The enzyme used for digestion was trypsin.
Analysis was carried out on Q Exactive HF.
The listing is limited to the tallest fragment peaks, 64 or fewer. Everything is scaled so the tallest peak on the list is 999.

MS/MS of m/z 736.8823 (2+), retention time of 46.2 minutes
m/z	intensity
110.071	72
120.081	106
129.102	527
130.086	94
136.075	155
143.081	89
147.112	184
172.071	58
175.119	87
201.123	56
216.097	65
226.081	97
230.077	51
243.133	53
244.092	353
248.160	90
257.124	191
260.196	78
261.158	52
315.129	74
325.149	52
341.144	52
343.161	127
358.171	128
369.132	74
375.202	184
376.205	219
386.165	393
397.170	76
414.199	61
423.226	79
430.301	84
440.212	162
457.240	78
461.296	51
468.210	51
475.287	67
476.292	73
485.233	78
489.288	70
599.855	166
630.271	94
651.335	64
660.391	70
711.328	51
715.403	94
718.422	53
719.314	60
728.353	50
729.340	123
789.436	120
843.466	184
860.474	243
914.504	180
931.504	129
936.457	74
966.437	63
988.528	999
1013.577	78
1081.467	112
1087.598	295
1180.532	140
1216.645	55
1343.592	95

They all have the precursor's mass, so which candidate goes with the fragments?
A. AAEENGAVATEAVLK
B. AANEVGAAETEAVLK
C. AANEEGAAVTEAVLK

Choice B (AANEVGAAETEAVLK). Matched b and y fragment ions: 5 for A, 14 for B and 9 for C.

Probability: 99%
Peak labels: y1+ (147.112), y2+ (260.196), y4+ (430.301), y6+ (660.391), y7+ (789.436), y8+ (860.474), y9+ (931.504), y10+ (988.528), y11+ (1087.598), y12+ (1216.645), b2+ (143.081), b3+ (257.124), b4+ (386.165), b5+ (485.233), y1-H2O+ (129.102), y1-NH3+ (130.086), b5-NH3+ (468.210), a4+ (358.171), a5+ (457.240), int ANE (315.129), int NEV-H2O (325.149), int NEV (343.161), int ANEV (414.199)
Probably mixed in: GGDTEVAGAGAAVELR, 2+, precursor 736.87. Ions: y1+ (175.119), b3+ (230.077), b7+ (630.271), y7+ (715.403), y9+ (843.466), y10+ (914.504), y11+ (1013.577)